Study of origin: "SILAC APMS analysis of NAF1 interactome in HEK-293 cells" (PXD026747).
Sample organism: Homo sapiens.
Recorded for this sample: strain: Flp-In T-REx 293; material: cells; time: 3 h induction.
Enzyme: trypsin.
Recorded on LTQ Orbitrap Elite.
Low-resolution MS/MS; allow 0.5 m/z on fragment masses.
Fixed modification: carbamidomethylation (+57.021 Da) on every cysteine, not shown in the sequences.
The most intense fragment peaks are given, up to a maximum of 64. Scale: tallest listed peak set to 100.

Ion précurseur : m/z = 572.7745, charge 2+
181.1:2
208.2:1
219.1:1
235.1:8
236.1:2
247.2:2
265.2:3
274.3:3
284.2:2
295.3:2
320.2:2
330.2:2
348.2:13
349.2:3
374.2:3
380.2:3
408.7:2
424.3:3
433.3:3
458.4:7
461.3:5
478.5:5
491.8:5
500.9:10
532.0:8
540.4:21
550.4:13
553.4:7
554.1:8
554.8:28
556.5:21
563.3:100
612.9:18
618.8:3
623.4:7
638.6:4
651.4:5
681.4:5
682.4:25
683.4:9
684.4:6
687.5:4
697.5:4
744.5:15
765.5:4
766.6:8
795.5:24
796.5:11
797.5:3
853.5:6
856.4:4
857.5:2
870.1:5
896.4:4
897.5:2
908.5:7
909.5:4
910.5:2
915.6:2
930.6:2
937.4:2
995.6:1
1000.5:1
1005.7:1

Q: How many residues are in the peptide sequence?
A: A total of 12 residues.

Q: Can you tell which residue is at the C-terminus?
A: That is lysine (K).

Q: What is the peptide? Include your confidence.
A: GSFSDTGLGDGK[+4.0251], confident, 99%

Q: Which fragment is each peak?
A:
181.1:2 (?)
208.2:1 (?)
219.1:1 (?)
235.1:8 (?)
236.1:2 (?)
247.2:2 (?)
265.2:3 (?)
274.3:3 (b3-H2O)
284.2:2 (?)
295.3:2 (?)
320.2:2 (?)
330.2:2 (?)
348.2:13 (?)
349.2:3 (?)
374.2:3 (?)
380.2:3 (y4)
408.7:2 (?)
424.3:3 (?)
433.3:3 (?)
458.4:7 (?)
461.3:5 (?)
478.5:5 (?)
491.8:5 (?)
500.9:10 (y10(2+))
532.0:8 (?)
540.4:21 (?)
550.4:13 (y6)
553.4:7 (?)
554.1:8 (?)
554.8:28 (?)
556.5:21 (?)
563.3:100 (parent-H2O(2+))
612.9:18 (?)
618.8:3 (?)
623.4:7 (?)
638.6:4 (?)
651.4:5 (y7)
681.4:5 (?)
682.4:25 (?)
683.4:9 (?)
684.4:6 (?)
687.5:4 (?)
697.5:4 (?)
744.5:15 (?)
765.5:4 (b8)
766.6:8 (y8)
795.5:24 (?)
796.5:11 (?)
797.5:3 (?)
853.5:6 (y9)
856.4:4 (?)
857.5:2 (?)
870.1:5 (?)
896.4:4 (?)
897.5:2 (?)
908.5:7 (?)
909.5:4 (?)
910.5:2 (?)
915.6:2 (?)
930.6:2 (?)
937.4:2 (b10)
995.6:1 (?)
1000.5:1 (?)
1005.7:1 (?)

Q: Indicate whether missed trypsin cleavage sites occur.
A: No, none.

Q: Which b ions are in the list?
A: b8 and b10.

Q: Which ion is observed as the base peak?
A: m/z 563.3: parent-H2O(2+), the whole peptide after loss of water.

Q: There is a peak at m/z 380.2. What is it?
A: The annotation at m/z 380.2 is y4, which stands for the last 4 residues (GDGK), charge 1+.